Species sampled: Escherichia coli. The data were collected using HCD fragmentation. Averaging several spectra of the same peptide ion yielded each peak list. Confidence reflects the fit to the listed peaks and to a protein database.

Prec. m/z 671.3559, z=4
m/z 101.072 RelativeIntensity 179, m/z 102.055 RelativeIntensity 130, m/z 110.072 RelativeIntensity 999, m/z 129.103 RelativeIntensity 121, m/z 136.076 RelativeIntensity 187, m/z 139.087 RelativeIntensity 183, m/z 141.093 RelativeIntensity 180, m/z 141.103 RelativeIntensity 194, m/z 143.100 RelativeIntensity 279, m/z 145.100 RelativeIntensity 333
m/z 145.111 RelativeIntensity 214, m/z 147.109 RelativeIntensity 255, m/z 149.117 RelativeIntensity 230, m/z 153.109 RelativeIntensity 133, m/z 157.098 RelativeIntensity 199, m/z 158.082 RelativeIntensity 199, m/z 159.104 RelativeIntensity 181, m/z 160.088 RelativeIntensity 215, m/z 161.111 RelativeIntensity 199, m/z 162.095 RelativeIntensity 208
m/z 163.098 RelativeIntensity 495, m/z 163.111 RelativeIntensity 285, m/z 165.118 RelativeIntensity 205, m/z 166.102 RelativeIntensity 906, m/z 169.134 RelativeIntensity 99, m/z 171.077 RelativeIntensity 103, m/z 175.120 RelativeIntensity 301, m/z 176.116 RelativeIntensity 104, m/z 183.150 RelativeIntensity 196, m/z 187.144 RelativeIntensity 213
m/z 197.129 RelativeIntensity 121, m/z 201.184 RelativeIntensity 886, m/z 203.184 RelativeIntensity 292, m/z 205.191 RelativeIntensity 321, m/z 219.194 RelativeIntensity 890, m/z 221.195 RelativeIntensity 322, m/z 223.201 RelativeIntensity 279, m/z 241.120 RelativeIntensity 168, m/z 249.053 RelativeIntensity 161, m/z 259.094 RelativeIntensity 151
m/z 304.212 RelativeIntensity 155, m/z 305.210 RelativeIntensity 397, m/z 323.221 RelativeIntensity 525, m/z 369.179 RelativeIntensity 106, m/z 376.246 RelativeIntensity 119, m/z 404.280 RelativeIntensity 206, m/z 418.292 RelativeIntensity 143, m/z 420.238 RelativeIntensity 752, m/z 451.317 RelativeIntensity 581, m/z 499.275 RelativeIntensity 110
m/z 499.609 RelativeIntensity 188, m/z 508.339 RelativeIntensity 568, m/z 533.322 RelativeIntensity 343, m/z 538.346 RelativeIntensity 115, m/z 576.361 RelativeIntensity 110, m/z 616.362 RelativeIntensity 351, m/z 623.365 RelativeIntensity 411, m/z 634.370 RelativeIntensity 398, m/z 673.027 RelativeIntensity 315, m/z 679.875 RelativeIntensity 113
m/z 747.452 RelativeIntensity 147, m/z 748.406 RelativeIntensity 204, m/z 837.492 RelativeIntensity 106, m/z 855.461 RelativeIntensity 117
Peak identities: 451.32 y1 +K[iTRAQ8plex], 508.34 y2 +G, 623.37 y3 +D, 837.49 y5 +TI, 420.24 b1 +[iTRAQ8plex]-D, 533.32 b2 +I, 634.37 b3 +T, 747.45 b4 +L, 616.36 b3-H2O, 102.06 immonium E, 110.07 immonium H, 305.21 whole tag
Peptide: [iTRAQ8plex]-DITLTSTC[Carbamidomethyl]EHHFVTIDGK[iTRAQ8plex] 0.90
Modified residues: an iTRAQ 8-plex tag on the N-terminus, carbamidomethylation on C8 and an iTRAQ 8-plex tag on K18 | Molecular formula: C103[13C]14H188N30[15N]2O37S | Theoretical neutral mass: 2681.3944 Da | Intensity explained: 29% | Backbone bonds with an ion: 8 of 17 | Taxon: Escherichia coli